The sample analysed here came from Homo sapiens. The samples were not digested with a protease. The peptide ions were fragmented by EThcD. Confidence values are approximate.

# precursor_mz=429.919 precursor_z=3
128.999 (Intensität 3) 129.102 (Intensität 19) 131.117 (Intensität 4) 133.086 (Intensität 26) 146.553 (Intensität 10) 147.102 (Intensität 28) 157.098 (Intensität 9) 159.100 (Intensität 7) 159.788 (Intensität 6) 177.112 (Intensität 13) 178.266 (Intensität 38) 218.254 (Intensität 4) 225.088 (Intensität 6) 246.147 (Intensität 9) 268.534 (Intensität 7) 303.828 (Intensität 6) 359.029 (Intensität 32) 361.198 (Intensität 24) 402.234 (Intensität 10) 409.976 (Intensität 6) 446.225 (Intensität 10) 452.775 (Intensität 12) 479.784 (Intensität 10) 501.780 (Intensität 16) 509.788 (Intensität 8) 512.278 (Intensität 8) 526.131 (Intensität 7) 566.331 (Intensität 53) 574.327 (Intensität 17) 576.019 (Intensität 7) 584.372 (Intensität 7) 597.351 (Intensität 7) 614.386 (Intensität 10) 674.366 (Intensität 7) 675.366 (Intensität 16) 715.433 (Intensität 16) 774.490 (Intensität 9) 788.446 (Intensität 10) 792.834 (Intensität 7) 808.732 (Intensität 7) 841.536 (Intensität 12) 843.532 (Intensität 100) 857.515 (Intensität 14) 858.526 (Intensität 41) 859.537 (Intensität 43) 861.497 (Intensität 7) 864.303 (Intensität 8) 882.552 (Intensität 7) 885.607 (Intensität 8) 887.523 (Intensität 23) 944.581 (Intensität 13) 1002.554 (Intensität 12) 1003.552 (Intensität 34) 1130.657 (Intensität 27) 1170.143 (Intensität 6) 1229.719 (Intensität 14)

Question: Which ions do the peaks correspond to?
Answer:
mz,ion
843.532,c8
566.331,y9++
1003.552,z8+H
1130.657,c10
361.198,y2
887.523,z7
129.102,a2
574.327,z4
675.366,z5
501.780,z8++
715.433,c7
944.581,c9
1002.554,z8
788.446,z6
402.234,c4
446.225,z3
614.386,c6
157.098,b2
509.788,y8++
159.100,z1
597.351,b6
674.366,y5-NH3

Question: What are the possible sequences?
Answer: GVIDVITKTWR (prob. 99%)

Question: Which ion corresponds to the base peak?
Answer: The annotation at m/z 843.532 is c8, which stands for the first 8 residues (GVIDVITK), charge 1+.